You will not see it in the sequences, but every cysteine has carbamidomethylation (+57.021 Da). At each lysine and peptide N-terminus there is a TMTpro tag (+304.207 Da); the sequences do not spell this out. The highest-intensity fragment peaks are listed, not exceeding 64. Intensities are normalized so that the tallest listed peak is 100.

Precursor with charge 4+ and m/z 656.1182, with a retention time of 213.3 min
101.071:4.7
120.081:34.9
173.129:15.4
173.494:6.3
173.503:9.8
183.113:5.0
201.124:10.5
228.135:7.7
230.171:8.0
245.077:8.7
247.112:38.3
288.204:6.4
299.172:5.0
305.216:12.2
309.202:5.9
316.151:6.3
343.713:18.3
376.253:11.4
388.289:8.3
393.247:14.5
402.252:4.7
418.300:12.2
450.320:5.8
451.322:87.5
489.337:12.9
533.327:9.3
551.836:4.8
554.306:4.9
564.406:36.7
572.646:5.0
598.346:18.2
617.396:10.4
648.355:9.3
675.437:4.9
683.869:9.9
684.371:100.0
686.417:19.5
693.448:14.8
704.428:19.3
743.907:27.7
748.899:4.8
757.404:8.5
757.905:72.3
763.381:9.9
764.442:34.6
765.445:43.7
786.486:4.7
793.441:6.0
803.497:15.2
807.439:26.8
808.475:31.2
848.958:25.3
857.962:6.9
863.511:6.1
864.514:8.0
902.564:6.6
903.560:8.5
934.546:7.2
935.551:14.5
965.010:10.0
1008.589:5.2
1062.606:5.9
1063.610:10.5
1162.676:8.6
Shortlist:
1. IDDDKDGFVTVDELK	99%
Precursor mass error: +0.7 ppm; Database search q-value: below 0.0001; Species: Mus musculus; Precursor neutral mass: 2620.444 Da; Order not shown by the fragments: D6-G7
Fragment annotation:
101.071:4.7 = ?
120.081:34.9 = F immonium
173.129:15.4 = int. VT-CO
173.494:6.3 = ?
173.503:9.8 = ?
183.113:5.0 = int. VT-H2O
201.124:10.5 = int. VT
228.135:7.7 = ?
230.171:8.0 = ?
245.077:8.7 = int. DE
247.112:38.3 = ?
288.204:6.4 = ?
299.172:5.0 = ?
305.216:12.2 = tag ion
309.202:5.9 = ?
316.151:6.3 = int. TVD
343.713:18.3 = ?
376.253:11.4 = ?
388.289:8.3 = ?
393.247:14.5 = ?
402.252:4.7 = ?
418.300:12.2 = b1
450.320:5.8 = ?
451.322:87.5 = y1
489.337:12.9 = ?
533.327:9.3 = b2
551.836:4.8 = ?
554.306:4.9 = ?
564.406:36.7 = y2
572.646:5.0 = ?
598.346:18.2 = b5(2+)
617.396:10.4 = ?
648.355:9.3 = b3
675.437:4.9 = y3-H2O
683.869:9.9 = ?
684.371:100.0 = b7(2+)
686.417:19.5 = ?
693.448:14.8 = y3
704.428:19.3 = ?
743.907:27.7 = ?
748.899:4.8 = b8-H2O(2+)
757.404:8.5 = ?
757.905:72.3 = b8(2+)
763.381:9.9 = b4
764.442:34.6 = ?
765.445:43.7 = ?
786.486:4.7 = ?
793.441:6.0 = ?
803.497:15.2 = ?
807.439:26.8 = b9(2+)
808.475:31.2 = y4
848.958:25.3 = b10-H2O(2+)
857.962:6.9 = b10(2+)
863.511:6.1 = ?
864.514:8.0 = ?
902.564:6.6 = ?
903.560:8.5 = ?
934.546:7.2 = ?
935.551:14.5 = ?
965.010:10.0 = b12(2+)
1008.589:5.2 = y6
1062.606:5.9 = ?
1063.610:10.5 = ?
1162.676:8.6 = ?
Looks chimeric with: ALQSVVQAVPLHELR, charge 3, m/z 655.39; its peaks: 288.204 y2, 489.337 b2, 554.306 y4, 617.396 b3, 704.428 b4, 764.442 y6, 803.497 b5, 863.511 y7, 902.564 b6, 934.546 y8, 1062.606 y9

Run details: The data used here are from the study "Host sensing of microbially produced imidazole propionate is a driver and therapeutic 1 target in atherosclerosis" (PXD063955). Source species: Mus musculus. Digest: trypsin. Note that the data were acquired on Orbitrap Fusion with HCD fragmentation.